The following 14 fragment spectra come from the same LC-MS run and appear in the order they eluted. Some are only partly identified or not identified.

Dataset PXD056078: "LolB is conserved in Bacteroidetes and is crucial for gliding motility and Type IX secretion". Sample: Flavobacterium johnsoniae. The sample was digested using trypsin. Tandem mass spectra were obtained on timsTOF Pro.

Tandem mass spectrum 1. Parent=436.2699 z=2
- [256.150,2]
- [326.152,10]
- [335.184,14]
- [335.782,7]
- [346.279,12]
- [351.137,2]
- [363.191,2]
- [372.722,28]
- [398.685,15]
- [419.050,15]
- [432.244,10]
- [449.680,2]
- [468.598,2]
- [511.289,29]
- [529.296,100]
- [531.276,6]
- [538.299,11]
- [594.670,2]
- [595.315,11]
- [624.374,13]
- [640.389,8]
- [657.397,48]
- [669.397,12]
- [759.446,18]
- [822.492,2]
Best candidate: ITKPVEGK (90%)
Modified residues: none
Molecular formula: C39H70N10O12
Theoretical neutral mass: 870.5175 Da
Error: +8.9 ppm
Observed mass: 870.525 Da
Peak labels: {"256.150": "y5-H2O++", "432.244": "y4", "511.289": "y5-H2O", "529.296": "y5", "657.397": "y6"}

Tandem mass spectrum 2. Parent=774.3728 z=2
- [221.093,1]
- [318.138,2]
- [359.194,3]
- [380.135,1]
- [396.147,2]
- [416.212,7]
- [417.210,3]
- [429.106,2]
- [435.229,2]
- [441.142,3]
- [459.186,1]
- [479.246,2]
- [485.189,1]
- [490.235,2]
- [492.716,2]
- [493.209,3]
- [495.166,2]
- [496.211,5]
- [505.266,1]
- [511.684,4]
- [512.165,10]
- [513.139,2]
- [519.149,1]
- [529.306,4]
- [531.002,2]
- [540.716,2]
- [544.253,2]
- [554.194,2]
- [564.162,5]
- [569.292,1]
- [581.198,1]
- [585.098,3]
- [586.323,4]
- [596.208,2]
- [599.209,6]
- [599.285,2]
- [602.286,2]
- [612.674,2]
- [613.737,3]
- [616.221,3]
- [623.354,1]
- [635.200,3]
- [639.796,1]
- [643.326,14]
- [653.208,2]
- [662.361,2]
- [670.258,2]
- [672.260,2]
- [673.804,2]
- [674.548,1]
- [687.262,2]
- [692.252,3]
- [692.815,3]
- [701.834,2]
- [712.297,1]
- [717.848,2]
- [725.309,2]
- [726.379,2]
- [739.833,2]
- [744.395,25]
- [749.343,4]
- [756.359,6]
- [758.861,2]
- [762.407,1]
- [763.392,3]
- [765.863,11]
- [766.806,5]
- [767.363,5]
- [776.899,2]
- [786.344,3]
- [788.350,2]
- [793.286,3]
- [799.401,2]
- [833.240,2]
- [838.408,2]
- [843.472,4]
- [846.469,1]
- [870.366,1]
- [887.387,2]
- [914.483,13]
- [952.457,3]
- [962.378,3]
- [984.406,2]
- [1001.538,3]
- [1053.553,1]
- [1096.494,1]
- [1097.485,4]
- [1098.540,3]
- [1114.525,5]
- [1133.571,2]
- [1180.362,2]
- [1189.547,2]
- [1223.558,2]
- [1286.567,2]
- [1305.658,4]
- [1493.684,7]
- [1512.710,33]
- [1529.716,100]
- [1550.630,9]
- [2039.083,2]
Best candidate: QDGNNSAVTGGIGTEK (90%)
Modified residues: none
Molecular formula: C61H102N20O27
Theoretical neutral mass: 1546.7223 Da
Error: +5.6 ppm
Organism: Flavobacterium johnsoniae
Observed mass: 1546.731 Da
Peak labels: {"359.194": "y3-H2O", "416.212": "y4-H2O", "512.165": "b5-NH3", "529.306": "y5-H2O", "586.323": "y6-H2O", "599.209": "b6-NH3", "616.221": "b6", "687.262": "b7", "701.834": "y15-NH3++", "744.395": "y8-H2O", "762.407": "y8", "765.863": "p-NH3++", "786.344": "b8", "843.472": "y9-H2O", "870.366": "b9-NH3", "887.387": "b9", "914.483": "y10-H2O", "984.406": "b11-NH3", "1001.538": "y11-H2O", "1096.494": "b12-H2O", "1097.485": "b12-NH3", "1114.525": "b12", "1133.571": "y12"}

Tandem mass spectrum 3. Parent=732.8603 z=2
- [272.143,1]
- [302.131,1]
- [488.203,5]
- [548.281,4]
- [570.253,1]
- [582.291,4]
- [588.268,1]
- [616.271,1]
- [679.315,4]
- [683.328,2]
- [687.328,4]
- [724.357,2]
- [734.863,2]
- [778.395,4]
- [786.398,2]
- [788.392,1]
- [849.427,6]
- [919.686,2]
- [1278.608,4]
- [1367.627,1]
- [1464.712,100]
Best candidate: VSDADKAVMSQSAR (99%)
Modified residues: none
Molecular formula: C58H101N19O23S
Theoretical neutral mass: 1463.7038 Da
Error: +1.5 ppm
Observed mass: 1463.706 Da
Peak labels: {"302.131": "b3", "488.203": "b5", "548.281": "y5", "582.291": "y11++", "679.315": "y6", "683.328": "y13++", "687.328": "b7", "724.357": "p-NH3++", "778.395": "y7", "786.398": "b8", "849.427": "y8", "1278.608": "y12", "1464.712": "p"}

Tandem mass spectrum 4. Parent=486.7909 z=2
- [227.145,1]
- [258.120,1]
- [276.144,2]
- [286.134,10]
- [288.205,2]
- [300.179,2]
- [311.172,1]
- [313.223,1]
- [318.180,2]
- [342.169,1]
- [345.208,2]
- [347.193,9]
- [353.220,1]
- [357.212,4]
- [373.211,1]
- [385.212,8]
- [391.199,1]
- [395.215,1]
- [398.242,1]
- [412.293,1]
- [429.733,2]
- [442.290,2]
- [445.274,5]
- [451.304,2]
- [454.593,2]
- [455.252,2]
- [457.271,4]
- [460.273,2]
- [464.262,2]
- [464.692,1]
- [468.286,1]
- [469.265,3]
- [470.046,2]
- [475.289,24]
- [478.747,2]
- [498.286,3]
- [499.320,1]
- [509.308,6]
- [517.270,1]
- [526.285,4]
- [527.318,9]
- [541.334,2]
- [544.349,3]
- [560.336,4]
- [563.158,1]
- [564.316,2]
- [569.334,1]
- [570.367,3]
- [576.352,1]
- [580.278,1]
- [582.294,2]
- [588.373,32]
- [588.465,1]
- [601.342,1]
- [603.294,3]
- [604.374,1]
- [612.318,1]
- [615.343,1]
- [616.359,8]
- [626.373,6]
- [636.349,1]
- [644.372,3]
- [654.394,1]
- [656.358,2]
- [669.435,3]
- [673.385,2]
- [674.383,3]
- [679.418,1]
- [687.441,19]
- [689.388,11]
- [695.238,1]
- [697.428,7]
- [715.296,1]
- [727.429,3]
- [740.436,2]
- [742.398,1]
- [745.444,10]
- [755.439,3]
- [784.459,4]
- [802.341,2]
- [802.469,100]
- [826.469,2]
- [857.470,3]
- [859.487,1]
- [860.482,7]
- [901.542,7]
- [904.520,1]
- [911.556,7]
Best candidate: AVDVIKAEK (99%)
Modified residues: none
Molecular formula: C43H77N11O14
Theoretical neutral mass: 971.5651 Da
Error: +2.2 ppm
Observed mass: 971.567 Da
Peak labels: {"313.223": "internal IKA", "347.193": "y3", "357.212": "a4", "385.212": "b4", "412.293": "internal VIKA", "475.289": "y4", "570.367": "y5-H2O", "588.373": "y5", "669.435": "y6-H2O", "679.418": "b7-H2O", "687.441": "y6", "697.428": "b7", "784.459": "y7-H2O", "802.469": "y7", "826.469": "b8", "901.542": "y8"}

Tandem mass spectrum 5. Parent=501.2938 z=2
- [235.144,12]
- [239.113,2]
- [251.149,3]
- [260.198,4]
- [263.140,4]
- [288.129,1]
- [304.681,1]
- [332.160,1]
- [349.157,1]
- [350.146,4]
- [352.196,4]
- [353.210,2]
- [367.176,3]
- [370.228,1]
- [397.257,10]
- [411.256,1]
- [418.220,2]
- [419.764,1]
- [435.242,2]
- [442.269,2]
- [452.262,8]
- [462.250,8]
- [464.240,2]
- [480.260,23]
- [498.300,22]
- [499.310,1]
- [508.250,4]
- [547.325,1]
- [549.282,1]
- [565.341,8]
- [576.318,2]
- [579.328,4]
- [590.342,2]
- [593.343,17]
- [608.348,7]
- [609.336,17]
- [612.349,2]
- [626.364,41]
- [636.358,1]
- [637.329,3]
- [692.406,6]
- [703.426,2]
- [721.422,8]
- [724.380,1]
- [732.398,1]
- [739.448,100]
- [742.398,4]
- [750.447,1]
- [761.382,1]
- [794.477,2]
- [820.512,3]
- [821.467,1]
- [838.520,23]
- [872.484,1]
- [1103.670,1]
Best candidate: YVIQTHLK (99%)
Modified residues: none
Molecular formula: C47H76N12O12
Theoretical neutral mass: 1000.5706 Da
Error: +2.5 ppm
Organism: Flavobacterium johnsoniae
Observed mass: 1000.573 Da
Peak labels: {"235.144": "a2", "239.113": "internal TH", "251.149": "internal HL", "260.198": "y2", "263.140": "b2", "304.681": "y5-H2O++", "367.176": "internal QTH", "370.228": "y6++", "397.257": "y3", "419.764": "y7++", "442.269": "internal VIQT", "480.260": "internal IQTH", "498.300": "y4", "608.348": "y5-H2O", "609.336": "y5-NH3", "626.364": "y5", "724.380": "b6-H2O", "739.448": "y6", "742.398": "b6", "820.512": "y7-H2O", "838.520": "y7"}

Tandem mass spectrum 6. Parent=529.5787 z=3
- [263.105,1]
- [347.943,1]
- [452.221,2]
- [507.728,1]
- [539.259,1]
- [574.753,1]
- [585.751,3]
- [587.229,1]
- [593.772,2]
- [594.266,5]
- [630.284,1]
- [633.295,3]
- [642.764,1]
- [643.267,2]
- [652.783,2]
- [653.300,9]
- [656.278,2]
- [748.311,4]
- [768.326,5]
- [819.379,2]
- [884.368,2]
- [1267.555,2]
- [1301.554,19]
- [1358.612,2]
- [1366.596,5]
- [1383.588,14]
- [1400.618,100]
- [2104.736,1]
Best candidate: SVVDRFDDNSNYR (99%)
Modified residues: none
Molecular formula: C66H99N21O25
Theoretical neutral mass: 1585.7121 Da
Error: +1.4 ppm
Organism: Flavobacterium johnsoniae
Observed mass: 1585.714 Da
Peak labels: {"263.105": "internal FD", "452.221": "y3", "539.259": "y4", "593.772": "y9++", "642.764": "y10-NH3++", "653.300": "y5", "768.326": "y6", "1301.554": "y10", "1383.588": "y11-NH3", "1400.618": "y11"}

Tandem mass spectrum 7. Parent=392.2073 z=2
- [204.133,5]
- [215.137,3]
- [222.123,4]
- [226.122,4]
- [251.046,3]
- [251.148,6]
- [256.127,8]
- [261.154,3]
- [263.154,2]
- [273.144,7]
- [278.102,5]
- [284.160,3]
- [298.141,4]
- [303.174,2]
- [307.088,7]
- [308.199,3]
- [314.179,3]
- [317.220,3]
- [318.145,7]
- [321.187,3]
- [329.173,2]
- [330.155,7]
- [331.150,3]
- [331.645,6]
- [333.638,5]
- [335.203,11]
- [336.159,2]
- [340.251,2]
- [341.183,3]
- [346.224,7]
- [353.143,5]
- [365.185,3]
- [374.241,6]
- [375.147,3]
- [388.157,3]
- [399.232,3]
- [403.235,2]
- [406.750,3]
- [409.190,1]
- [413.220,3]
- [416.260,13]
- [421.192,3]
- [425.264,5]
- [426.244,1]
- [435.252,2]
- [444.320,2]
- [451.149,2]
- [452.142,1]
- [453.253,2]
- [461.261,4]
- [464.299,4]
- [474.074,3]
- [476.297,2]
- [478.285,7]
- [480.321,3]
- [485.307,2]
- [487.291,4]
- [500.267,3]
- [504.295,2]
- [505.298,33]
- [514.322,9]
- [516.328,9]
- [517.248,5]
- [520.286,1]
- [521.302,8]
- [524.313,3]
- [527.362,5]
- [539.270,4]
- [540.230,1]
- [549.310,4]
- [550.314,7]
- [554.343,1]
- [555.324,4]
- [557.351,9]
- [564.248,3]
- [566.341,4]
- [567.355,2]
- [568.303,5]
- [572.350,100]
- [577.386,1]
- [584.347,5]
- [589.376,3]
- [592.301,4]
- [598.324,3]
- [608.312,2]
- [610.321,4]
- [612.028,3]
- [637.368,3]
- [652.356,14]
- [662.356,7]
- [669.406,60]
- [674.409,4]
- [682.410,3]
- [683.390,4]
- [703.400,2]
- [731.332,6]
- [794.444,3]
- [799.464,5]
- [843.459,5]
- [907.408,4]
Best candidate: MFSTLGK (85%); else another sequence or form (15%)
Modified residues: none
Molecular formula: C35H58N8O10S
Theoretical neutral mass: 782.3997 Da
Error: +0.5 ppm
Observed mass: 782.400 Da
Peak labels: {"204.133": "y2", "317.220": "y3", "487.291": "y5-H2O", "505.298": "y5", "652.356": "y6"}
Probably mixed in: LPGVLQR, 2+, precursor 391.75. Ions: y3 416.260, b5 480.321, y5 572.350, y6 669.406

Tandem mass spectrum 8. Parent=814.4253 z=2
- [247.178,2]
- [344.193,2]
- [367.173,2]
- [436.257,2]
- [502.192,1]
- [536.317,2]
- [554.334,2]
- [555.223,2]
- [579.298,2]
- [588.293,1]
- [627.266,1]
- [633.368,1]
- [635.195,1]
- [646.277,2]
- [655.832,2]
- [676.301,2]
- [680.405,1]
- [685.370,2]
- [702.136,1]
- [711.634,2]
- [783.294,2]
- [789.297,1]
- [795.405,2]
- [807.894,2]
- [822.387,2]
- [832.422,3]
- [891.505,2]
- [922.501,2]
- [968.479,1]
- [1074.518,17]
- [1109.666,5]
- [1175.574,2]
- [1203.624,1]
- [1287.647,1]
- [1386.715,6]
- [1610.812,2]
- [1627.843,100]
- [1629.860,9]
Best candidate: KNPLTPGVDSSPYPR (60%); else another sequence or form (40%)
Observed mass: 1626.836 Da
Peak labels: {"436.257": "b4-NH3", "536.317": "b5-H2O", "554.334": "b5", "588.293": "y11++", "633.368": "b6-H2O", "922.501": "b9", "1074.518": "y10", "1175.574": "y11", "1627.843": "p"}

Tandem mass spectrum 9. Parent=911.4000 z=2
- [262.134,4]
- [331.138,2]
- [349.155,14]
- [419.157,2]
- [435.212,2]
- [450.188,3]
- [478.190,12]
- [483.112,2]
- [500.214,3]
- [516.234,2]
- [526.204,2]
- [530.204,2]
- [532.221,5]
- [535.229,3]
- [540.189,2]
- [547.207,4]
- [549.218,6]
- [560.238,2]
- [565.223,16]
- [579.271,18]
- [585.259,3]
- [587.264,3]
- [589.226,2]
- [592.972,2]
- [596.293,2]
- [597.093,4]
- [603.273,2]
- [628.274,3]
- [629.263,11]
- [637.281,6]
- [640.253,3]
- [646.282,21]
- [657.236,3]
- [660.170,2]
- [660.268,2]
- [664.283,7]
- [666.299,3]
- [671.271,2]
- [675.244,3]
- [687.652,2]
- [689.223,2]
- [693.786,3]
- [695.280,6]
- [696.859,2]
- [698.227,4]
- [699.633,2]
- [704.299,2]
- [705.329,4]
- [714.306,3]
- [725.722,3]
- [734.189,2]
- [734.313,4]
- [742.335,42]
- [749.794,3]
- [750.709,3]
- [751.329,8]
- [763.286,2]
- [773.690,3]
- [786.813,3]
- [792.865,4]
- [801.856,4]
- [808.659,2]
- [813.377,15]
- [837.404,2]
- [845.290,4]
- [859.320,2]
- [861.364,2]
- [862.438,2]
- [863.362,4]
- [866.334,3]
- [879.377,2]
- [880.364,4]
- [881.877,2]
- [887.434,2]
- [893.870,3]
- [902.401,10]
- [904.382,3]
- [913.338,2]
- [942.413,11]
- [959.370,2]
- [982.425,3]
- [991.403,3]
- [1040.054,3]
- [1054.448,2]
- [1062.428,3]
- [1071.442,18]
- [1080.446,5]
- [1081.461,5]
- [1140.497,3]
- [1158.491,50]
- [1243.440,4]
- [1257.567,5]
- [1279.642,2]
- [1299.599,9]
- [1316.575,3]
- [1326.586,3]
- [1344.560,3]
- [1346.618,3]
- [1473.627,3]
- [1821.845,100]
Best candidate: SNFESVSEEAYTDTSR (99%)
Modified residues: none
Molecular formula: C75H112N20O33
Theoretical neutral mass: 1820.7701 Da
Error: +8.4 ppm
Organism: Flavobacterium johnsoniae
Observed mass: 1820.785 Da
Peak labels: {"331.138": "b3-H2O", "349.155": "b3", "478.190": "b4", "547.207": "b5-H2O", "565.223": "b5", "579.271": "y5", "646.282": "b6-H2O", "664.283": "b6", "742.335": "y6", "751.329": "b7", "801.856": "y14-H2O++", "813.377": "y7", "880.364": "b8", "902.401": "p-H2O++", "942.413": "y8", "991.403": "b9-H2O", "1054.448": "y9-NH3", "1062.428": "b10-H2O", "1071.442": "y9", "1080.446": "b10", "1140.497": "y10-H2O", "1158.491": "y10", "1257.567": "y11", "1326.586": "y12-H2O", "1344.560": "b12", "1473.627": "y13"}

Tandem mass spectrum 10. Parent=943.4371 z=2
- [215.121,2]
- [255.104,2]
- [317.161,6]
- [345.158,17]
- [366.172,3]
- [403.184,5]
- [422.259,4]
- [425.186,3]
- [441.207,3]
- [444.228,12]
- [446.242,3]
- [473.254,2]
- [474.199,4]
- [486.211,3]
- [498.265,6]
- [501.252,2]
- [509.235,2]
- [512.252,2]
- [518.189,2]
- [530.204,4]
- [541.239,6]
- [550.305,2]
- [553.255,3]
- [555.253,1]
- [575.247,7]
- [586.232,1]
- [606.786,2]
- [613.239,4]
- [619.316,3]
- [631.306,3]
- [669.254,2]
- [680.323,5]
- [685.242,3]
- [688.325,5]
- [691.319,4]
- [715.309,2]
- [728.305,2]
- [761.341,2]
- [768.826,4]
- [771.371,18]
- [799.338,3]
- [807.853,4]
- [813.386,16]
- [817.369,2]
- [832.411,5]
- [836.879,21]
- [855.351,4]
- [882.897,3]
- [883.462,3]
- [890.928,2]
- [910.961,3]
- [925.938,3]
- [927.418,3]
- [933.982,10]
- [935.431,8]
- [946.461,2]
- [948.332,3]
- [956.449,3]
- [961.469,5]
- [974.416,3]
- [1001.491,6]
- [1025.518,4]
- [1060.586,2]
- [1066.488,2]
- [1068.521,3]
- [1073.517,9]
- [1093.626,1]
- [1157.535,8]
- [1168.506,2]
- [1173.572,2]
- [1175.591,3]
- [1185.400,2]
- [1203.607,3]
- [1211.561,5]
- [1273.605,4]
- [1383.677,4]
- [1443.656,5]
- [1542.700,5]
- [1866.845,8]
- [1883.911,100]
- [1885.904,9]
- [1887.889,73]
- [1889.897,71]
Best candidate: NVMVGNNSASVVSDAYMK (90%)
Modified residues: none
Molecular formula: C78H128N22O28S2
Theoretical neutral mass: 1884.8710 Da
Error: -6.0 ppm
Observed mass: 1884.860 Da
Peak labels: {"317.161": "a3", "345.158": "b3", "444.228": "b4", "473.254": "a5", "501.252": "b5", "512.252": "y4", "771.371": "y15++", "799.338": "b8-NH3", "813.386": "y7", "836.879": "y16++", "1073.517": "b11", "1157.535": "y11"}

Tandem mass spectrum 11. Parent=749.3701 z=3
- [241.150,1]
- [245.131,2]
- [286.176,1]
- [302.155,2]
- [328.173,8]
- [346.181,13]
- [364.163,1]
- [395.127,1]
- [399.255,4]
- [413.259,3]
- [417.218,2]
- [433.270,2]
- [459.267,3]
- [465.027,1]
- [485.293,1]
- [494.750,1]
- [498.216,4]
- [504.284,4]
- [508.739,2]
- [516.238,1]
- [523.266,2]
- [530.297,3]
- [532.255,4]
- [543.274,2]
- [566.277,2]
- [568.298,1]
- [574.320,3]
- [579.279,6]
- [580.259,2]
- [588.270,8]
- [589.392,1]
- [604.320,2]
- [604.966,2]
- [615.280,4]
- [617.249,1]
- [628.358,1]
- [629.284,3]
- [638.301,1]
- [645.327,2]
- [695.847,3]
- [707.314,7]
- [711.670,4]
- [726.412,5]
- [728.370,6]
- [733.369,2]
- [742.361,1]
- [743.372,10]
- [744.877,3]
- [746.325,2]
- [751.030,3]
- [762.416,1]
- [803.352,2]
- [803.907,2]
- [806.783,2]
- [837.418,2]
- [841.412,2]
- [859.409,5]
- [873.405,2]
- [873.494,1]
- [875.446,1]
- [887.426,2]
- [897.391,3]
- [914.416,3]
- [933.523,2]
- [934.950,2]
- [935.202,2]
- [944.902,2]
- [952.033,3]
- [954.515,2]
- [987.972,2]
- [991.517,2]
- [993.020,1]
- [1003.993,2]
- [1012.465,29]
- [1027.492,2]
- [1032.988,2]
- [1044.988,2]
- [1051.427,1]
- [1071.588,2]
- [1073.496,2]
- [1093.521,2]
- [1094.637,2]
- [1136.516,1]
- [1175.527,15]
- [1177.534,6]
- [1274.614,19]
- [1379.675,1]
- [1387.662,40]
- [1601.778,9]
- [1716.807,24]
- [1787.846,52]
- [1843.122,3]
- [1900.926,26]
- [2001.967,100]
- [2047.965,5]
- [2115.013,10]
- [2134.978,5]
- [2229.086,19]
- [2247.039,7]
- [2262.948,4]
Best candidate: IMTLADDVIVYPAHGAGSAC[Carbamidomethyl]GK (99%)
Modified residues: carbamidomethylation on C20
Molecular formula: C97H156N26O31S2
Theoretical neutral mass: 2245.0871 Da
Error: +0.6 ppm
Observed mass: 2245.088 Da
Peak labels: {"245.131": "b2", "286.176": "internal TLA", "328.173": "b3-H2O", "346.181": "b3", "364.163": "y3", "417.218": "internal MTLA", "459.267": "b4", "498.216": "y11-NH3++", "530.297": "b5", "588.270": "y12++", "629.284": "y13-NH3++", "645.327": "b6", "707.314": "y8", "743.372": "p-H2O+++", "841.412": "b8-H2O", "859.409": "b8", "897.391": "y10-H2O", "954.515": "b9-H2O", "1012.465": "y11", "1071.588": "b10", "1175.527": "y12", "1274.614": "y13", "1387.662": "y14", "1601.778": "y16", "1716.807": "y17", "1787.846": "y18", "1900.926": "y19", "2001.967": "y20", "2115.013": "y21-H2O"}

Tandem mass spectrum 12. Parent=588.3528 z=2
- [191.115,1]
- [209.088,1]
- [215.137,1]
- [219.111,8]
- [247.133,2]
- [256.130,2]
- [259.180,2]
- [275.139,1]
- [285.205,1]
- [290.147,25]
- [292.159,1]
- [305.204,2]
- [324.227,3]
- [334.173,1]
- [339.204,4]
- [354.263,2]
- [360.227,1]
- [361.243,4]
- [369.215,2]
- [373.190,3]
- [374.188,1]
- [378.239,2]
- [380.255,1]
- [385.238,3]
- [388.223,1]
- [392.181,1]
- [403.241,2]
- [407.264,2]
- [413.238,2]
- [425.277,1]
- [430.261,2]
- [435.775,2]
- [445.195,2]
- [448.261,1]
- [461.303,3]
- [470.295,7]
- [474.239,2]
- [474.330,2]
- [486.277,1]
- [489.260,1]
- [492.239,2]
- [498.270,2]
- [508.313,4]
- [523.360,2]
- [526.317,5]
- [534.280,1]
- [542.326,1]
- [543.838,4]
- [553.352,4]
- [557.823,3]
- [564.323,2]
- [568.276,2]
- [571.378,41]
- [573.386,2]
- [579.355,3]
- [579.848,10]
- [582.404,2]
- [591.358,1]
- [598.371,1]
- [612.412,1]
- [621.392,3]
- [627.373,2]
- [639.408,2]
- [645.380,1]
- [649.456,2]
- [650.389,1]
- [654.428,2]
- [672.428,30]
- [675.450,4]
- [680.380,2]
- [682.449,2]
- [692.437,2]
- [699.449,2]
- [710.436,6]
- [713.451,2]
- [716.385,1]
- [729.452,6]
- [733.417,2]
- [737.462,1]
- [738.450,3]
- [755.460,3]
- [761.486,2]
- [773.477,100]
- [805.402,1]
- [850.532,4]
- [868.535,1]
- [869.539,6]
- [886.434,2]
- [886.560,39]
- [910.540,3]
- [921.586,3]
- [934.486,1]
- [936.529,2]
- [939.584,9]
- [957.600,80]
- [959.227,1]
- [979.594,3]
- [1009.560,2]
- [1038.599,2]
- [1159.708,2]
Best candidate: AFALTTPLITK (99%)
Modified residues: none
Molecular formula: C56H94N12O15
Theoretical neutral mass: 1174.6962 Da
Error: -4.3 ppm
Organism: Flavobacterium johnsoniae
Observed mass: 1174.691 Da
Peak labels: {"191.115": "a2", "215.137": "internal LT", "219.111": "b2", "290.147": "b3", "324.227": "internal PLI", "361.243": "y3", "378.239": "y7-H2O++", "403.241": "b4", "413.238": "internal LTTP", "425.277": "internal TPLI", "470.295": "y9-H2O++", "474.330": "y4", "486.277": "b5-H2O", "543.838": "y10-H2O++", "571.378": "y5", "579.355": "p-H2O++", "579.848": "p-NH3++", "654.428": "y6-H2O", "672.428": "y6", "755.460": "y7-H2O", "773.477": "y7", "868.535": "y8-H2O", "869.539": "y8-NH3", "886.560": "y8", "910.540": "b9-H2O", "939.584": "y9-H2O", "957.600": "y9"}

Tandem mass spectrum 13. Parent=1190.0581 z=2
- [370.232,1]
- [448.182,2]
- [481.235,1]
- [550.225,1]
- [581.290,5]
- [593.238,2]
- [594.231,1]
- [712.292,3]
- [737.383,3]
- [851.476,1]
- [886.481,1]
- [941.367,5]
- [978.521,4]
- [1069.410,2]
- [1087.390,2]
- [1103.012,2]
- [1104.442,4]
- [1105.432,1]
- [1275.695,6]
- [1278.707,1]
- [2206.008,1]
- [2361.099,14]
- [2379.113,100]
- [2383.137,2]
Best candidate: SSWSYTNDYPTVQLGVTDFAK (90%)
Modified residues: none
Molecular formula: C108H155N25O36
Theoretical neutral mass: 2378.1067 Da
Error: -2.1 ppm
Observed mass: 2378.102 Da
Peak labels: {"448.182": "b4", "581.290": "y5", "593.238": "b5-H2O", "712.292": "b6", "737.383": "y7", "941.367": "b8", "978.521": "y9", "1087.390": "b9-NH3", "1103.012": "y19++", "1104.442": "b9", "1275.695": "y12", "2379.113": "p"}

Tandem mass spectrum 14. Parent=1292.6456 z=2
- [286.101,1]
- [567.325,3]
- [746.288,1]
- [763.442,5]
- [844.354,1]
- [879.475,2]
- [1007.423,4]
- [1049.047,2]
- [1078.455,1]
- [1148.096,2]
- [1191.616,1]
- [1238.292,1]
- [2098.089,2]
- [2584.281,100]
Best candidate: DSSPTPC[Carbamidomethyl]VYAMTGIIIDPVPTPPR (90%)
Modified residues: carbamidomethylation on C7
Molecular formula: C114H182N28O36S2
Theoretical neutral mass: 2583.2713 Da
Error: +2.1 ppm
Organism: Flavobacterium johnsoniae
Observed mass: 2583.277 Da
Peak labels: {"567.325": "y5", "763.442": "y7", "844.354": "b8", "1007.423": "b9", "1049.047": "y19++", "1078.455": "b10", "1148.096": "y21++", "1191.616": "y22++", "2584.281": "p"}